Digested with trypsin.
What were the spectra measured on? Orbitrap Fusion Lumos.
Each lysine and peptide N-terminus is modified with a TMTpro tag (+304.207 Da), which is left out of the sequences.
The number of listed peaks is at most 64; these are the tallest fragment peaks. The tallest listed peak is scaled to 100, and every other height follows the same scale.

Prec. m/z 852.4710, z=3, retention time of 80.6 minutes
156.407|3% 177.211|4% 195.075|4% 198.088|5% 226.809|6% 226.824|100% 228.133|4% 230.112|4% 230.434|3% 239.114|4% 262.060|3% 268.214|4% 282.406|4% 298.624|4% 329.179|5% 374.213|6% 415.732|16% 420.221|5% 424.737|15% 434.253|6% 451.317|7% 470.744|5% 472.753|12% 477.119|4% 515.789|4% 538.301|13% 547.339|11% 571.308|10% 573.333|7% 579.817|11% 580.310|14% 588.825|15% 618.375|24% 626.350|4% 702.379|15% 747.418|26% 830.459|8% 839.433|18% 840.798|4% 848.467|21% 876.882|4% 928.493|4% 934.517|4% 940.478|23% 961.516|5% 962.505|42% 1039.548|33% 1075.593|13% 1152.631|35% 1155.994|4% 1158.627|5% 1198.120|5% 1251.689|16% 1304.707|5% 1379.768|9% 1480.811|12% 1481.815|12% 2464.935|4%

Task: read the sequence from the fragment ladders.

The precursor, m/z 852.4710 with charge state 3+, has neutral mass 2554.391 Da.

y ladder, read from the C-terminal end, beginning with water plus a proton (19.018):
y? 573.333: +554.315 = an unassigned stretch
y? 702.379: +129.046 = E
y? 839.433: +137.054 = H
y? 940.478: +101.045 = T
y? 1039.548: +99.070 = V
y? 1152.631: +113.083 = L/I
y? 1251.689: +99.058 = V
y? 1480.811: +229.122 = a gap (could be Q + T, in either order)
Gap from the last y ion to MH+: 1074.59 = an unassigned stretch

In the b series, reading runs from the N-terminus and begins at a proton (1.007):
b1 434.253: +433.246 = E with the terminal +304.21
b2 547.339: +113.086 = L/I
b3 618.375: +71.036 = A
b4 747.418: +129.043 = E
b5 848.467: +101.049 = T
b6 962.505: +114.038 = N
b7 1075.593: +113.088 = L/I
b9 1304.707: +229.114 = a gap (could be Q + T, in either order)

Combined: ELAETNL<229.114>VLVTHE<554.315>. These steps give only the mass of each gap. L stands for leucine or isoleucine, which have the same mass.

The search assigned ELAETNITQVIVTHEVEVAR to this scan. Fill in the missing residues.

229.114: TQ, 229.106 by calculation
554.315: VEVAR, 554.318 by calculation
Peptide mass: 2554.393 Da (calculated).

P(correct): 0.99
Assigned peaks:
  573.333 y(5)+
  702.379 y(6)+
  839.433 y(7)+
  420.221 y(7)++
  940.478 y(8)+
  470.744 y(8)++
  1039.548 y(9)+
  1152.631 y(10)+
  1251.689 y(11)+
  626.350 y(11)++
  1379.768 y(12)+
  1480.811 y(13)+
  434.253 b(1)+
  547.339 b(2)+
  618.375 b(3)+
  747.418 b(4)+
  848.467 b(5)+
  962.505 b(6)+
  1075.593 b(7)+
  1304.707 b(9)+
  830.459 b(5)-H2O+
  1158.627 b(8)-H2O+
  934.517 a(6)+
  228.133 internal NI
  230.112 internal TQ
  239.114 internal TH
  329.179 internal TNI
  1481.815 y(13)+ 13C